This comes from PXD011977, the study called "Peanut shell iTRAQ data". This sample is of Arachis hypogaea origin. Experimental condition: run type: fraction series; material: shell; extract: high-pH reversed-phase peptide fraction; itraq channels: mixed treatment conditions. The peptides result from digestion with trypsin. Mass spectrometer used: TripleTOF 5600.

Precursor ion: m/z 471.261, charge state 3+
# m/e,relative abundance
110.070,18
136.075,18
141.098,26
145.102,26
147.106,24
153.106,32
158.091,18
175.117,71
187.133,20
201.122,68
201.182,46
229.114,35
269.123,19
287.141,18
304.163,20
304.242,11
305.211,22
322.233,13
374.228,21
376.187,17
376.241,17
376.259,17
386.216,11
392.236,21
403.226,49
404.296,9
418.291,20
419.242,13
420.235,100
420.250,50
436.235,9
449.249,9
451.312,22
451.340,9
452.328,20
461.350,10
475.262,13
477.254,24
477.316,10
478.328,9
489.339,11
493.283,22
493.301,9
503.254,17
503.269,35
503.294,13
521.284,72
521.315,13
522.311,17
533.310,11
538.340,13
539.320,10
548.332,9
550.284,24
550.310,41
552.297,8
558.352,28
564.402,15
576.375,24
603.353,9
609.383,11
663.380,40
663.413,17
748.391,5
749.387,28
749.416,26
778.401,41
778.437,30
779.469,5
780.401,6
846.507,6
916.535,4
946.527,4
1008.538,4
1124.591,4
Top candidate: [+304.2054]-DTIDLFVER
Estimated probability: 0.99
Modified residues: an iTRAQ 8-plex tag on the N-terminus
Calculated monoisotopic mass: 1410.7661 Da
Share of listed intensity explained: 35%
Bond coverage: 8 of 8
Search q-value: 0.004
Fragment matches:
175.12,y1
304.16,y2
403.23,y3
550.28,y4
663.38,y5
778.40,y6
420.24,b1
521.28,b2
749.39,b4
158.09,y1-NH3
503.27,b2-H2O
392.24,a1
493.28,a2
305.21,whole tag